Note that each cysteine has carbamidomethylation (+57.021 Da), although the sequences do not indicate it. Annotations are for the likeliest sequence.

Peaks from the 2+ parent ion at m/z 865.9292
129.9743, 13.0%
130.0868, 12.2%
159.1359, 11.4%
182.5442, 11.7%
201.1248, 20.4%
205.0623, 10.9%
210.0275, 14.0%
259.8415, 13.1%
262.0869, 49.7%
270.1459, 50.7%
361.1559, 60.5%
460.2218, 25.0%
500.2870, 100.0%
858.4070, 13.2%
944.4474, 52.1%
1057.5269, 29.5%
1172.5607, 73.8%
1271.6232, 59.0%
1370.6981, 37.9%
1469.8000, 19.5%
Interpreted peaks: 500.2870 y4, 944.4474 y8, 1057.5269 y9 +I, 1172.5607 y10 +D, 1271.6232 y11 +V, 1370.6981 y12 +V, 262.0869 b2 +TC, 361.1559 b3 +V, 460.2218 b4 +V, 201.1248 internal IS
Proposed peptide: TCVVVDISQNDPEVR (prob. 0.99)
Modified residues: only the fixed ones
Monoisotopic mass: 1729.8305 Da
Precursor mass error: +7.7 ppm
Explained intensity: 75%
Measured neutral mass: 1729.844 Da
Peptide ends: one end was not made by the enzyme

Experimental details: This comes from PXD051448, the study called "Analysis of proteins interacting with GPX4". In terms of species, the sample is from Homo sapiens. The sample: strain: A375; material: cell lysate; genotype: overexpression of Flag-GPX4; extract: anti-Flag immunoprecipitation. The proteins underwent trypsin digestion. The instrument was LTQ Orbitrap, and the fragmentation method was HCD.